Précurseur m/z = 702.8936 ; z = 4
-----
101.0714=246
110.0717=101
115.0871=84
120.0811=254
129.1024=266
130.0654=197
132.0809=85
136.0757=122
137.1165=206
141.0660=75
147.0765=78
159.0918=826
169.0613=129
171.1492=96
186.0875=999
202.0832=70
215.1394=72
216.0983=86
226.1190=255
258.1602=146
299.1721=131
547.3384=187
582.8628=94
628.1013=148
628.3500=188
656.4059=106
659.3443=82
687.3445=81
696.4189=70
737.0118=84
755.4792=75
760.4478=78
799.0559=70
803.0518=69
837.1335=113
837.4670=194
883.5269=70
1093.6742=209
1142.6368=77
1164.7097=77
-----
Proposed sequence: ANLPQSFQVDTSKAGVAPLQVKVQGPK via the M+1 peak (confidence 90%)
Mods: none
Formula: C125H207N35O38
Calculated mass: 2806.5341 Da
Matched intensity: 56%
Cleavages seen: 9 of 26
Source protein: Filamin-A (FLNA, P21333)
Protein's organism: Homo sapiens
Neutral mass: 2807.545 Da (M+1 peak)
Residues whose order the peaks leave open: A1-N2, P4-Q5, S6-K13, A14-V16, P18-L19, K22-K27
Ions assigned:
-----
101.0714=246 imm Q
110.0717=101 n/a
115.0871=84 n/a
120.0811=254 imm F
129.1024=266 y1-H2O
130.0654=197 n/a
132.0809=85 n/a
136.0757=122 n/a
137.1165=206 n/a
141.0660=75 n/a
147.0765=78 n/a
159.0918=826 n/a
169.0613=129 b2-NH3
171.1492=96 n/a
186.0875=999 b2
202.0832=70 n/a
215.1394=72 n/a
216.0983=86 n/a
226.1190=255 n/a
258.1602=146 n/a
299.1721=131 b3
547.3384=187 y10^2
582.8628=94 y11^2
628.1013=148 y24^4
628.3500=188 y24^4 M+1
656.4059=106 y6
659.3443=82 n/a
687.3445=81 int PQSFQV
696.4189=70 y14^2
737.0118=84 n/a
755.4792=75 y7
760.4478=78 n/a
799.0559=70 n/a
803.0518=69 n/a
837.1335=113 y24^3
837.4670=194 y24^3 M+1
883.5269=70 y8
1093.6742=209 y10
1142.6368=77 y22^2
1164.7097=77 y11
-----

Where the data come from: Species sampled: Homo sapiens. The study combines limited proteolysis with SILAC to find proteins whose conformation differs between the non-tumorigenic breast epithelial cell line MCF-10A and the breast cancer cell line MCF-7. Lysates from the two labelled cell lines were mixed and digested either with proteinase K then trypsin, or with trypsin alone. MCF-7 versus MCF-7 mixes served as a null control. The protein sample was treated with trypsin for digestion. The technique used to fragment the peptides was HCD.